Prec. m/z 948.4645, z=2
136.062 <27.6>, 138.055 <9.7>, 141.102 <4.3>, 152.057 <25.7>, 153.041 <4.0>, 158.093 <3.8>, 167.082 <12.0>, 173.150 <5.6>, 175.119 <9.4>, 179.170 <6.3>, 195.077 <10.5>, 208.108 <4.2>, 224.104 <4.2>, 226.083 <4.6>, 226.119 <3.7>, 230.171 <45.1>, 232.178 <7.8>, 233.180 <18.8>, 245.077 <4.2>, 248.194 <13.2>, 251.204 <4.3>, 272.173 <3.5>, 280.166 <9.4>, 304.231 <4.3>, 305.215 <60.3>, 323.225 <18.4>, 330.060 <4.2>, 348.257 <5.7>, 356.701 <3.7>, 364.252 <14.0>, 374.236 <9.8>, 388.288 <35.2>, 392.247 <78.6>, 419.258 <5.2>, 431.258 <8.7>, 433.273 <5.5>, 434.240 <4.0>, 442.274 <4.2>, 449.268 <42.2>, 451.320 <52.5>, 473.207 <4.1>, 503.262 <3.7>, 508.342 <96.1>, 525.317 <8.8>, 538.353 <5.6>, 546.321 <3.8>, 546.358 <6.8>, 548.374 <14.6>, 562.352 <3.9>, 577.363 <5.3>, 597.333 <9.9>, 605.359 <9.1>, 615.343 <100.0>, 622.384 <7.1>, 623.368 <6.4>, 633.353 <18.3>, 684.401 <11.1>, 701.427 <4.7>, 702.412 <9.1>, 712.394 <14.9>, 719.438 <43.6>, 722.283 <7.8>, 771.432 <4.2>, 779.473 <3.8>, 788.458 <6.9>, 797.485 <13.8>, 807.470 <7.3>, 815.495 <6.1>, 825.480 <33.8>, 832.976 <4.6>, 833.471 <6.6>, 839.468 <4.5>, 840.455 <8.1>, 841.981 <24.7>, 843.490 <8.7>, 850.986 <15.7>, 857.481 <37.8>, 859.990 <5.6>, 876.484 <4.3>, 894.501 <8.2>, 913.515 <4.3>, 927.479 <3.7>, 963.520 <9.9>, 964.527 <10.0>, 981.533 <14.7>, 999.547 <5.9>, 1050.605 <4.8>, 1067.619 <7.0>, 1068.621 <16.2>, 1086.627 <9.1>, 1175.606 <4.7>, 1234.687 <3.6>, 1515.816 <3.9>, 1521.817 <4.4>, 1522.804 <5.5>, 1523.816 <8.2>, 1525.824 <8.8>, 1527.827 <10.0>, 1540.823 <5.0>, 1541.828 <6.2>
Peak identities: 451.320 is y1; 508.342 is y2; 622.384 is y3; 719.438 is y4; 392.247 is b1; 449.268 is b2; 546.321 is b3; 633.353 is b4; 843.490 is b6; 605.359 is y3-NH3; 701.427 is y4-H2O; 702.412 is y4-NH3; 788.458 is y5-H3PO4; 431.258 is b2-H2O; 615.343 is b4-H2O; 712.394 is b5-H2O; 825.480 is b6-H2O; 364.252 is a1; 815.495 is a6; 305.215 is cleaved tag
Putative peptide: (+304.21)-SGPSPLS(+79.97)S(+79.97)PNGK(+304.21) (prob. 0.98)
Molecular formula: C63[13C]14H130N16[15N]4O30P2 | Monoisotopic mass: 1894.9088 Da | Mass error: +3.0 ppm | Intensity explained: 46% | Bond coverage: 9 of 11 | Observed mass: 1894.914 Da | Residues the ladder does not order: P5-L6

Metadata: Material from Mus musculus was analysed. The study looks for mechanisms of therapeutic escape in CRLF2-rearranged Ph-like acute lymphoblastic leukemia patient-derived xenografts treated in vivo with the JAK inhibitor ruxolitinib. Leukemia cells harvested at five treatment timepoints from two xenograft models were combined in one TMT16 phosphoproteomics pool. The pool was fractionated, and each run is one fraction. Experimental condition: run type: fraction series; material: leukemia cells from xenograft; health: CRLF2-rearranged Ph-like B-cell acute lymphoblastic leukemia; treatment: ruxolitinib in vivo; extract: TiO2 phosphopeptide enrichment; mixed channels: ruxolitinib 0, 3, 7, 28, 56 days in two xenograft models; fraction: 12. The digestion used trypsin. Fragmentation was carried out by HCD, with Q Exactive HF as the instrument.